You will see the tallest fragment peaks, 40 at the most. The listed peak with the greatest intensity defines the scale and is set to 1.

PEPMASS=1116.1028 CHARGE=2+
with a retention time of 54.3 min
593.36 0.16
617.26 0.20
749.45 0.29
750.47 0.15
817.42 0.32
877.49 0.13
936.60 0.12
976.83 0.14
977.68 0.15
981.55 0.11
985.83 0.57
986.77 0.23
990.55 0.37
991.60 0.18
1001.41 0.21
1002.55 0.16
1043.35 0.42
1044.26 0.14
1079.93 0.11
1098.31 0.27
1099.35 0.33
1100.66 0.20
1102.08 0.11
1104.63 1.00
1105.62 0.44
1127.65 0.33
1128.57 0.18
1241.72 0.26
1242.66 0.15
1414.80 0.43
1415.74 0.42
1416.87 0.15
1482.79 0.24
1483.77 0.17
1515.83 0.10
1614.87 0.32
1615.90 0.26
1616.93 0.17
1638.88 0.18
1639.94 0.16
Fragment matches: 617.26 y_5+, 817.42 y_7+ +TV, 1127.65 y_10+ +PNV, 1241.72 y_11+ +N, 1482.79 y_13+ +QL, 1638.88 y_15+ +GV, 593.36 b_6+, 749.45 b_8+ +GV, 877.49 b_9+ +Q, 990.55 b_10+ +L, 1104.63 b_11+ +N, 1414.80 b_14+ +PNV, 1515.83 b_15+ +T, 1614.87 b_16+ +V, 985.83 b_19++ +QQV, 1043.35 b_20++ +D, 750.47 b_8+ M+1, 991.60 b_10+ M+1, 1105.62 b_11+ M+1, 1128.57 y_10+ M+1, 1242.66 y_11+ M+1, 1415.74 b_14+ M+1, 1483.77 y_13+ M+1, 1615.90 b_16+ M+1, 1639.94 y_15+ M+1
Candidate sequences: {"AITHAVGVQLNPNVTVQQVDQ": "90%"}
Monoisotopic mass: 2230.1706 Da; Precursor mass error: +9.2 ppm; Bonds covered: 10 of 20; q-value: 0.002; Measured neutral mass: 2230.191 Da; Cleavage: one end was not made by the enzyme; Order taken from the database: A1-V6, G7-V8, P12-V14, Q17-V19

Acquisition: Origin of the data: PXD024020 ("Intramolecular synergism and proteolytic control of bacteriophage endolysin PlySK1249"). The study's record names Streptococcus agalactiae FSL S3-026 and Streptococcus dysgalactiae subsp. equisimilis SK1249. Proteins were proteolysed with trypsin. Expect fragment mass errors of up to 0.5 m/z.